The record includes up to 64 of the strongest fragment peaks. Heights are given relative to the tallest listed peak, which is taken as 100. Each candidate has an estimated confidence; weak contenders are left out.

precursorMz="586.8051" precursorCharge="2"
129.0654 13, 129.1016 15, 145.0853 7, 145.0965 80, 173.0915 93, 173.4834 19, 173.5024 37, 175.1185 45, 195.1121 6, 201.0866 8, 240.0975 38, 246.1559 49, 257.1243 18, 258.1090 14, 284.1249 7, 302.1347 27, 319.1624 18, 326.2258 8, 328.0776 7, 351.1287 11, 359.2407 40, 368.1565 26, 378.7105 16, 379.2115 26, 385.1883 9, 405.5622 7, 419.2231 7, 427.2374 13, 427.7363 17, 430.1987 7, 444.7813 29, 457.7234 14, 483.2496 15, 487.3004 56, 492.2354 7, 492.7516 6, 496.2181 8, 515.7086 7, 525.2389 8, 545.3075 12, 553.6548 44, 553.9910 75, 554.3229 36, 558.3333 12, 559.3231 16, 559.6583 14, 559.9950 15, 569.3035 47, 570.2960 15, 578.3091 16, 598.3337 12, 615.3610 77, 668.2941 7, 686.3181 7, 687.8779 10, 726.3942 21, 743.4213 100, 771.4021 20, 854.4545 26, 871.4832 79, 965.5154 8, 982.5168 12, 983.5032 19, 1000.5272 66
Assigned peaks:
- 175.1185: y1
- 246.1559: y2
- 359.2407: y3
- 487.3004: y4
- 615.3610: y5
- 743.4213: y6
- 871.4832: y7
- 1000.5272: y8
- 173.0915: b2
- 302.1347: b3
- 430.1987: b4
- 686.3181: b6
- 598.3337: y5-NH3
- 726.3942: y6-NH3
- 854.4545: y7-NH3
- 982.5168: y8-H2O
- 983.5032: y8-NH3
- 284.1249: b3-H2O
- 668.2941: b6-H2O
- 145.0965: a2
- 201.0866: int AE
- 240.0975: int EQ-H2O
- 257.1243: int QQ
- 258.1090: int EQ
Candidates:
1. TAEQQQQLAR [0.99]
Calculated mass: 1171.5945 Da; Intensity explained: 57%; Cleavages seen: 8 of 9; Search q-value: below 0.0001; Taxon: Mus musculus; Neutral mass: 1171.596 Da; Residues the ladder does not order: T1-A2

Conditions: The sample is from Mus musculus. Digestion of the proteins employed trypsin. Fragmentation by HCD; spectra measured on Orbitrap Fusion Lumos.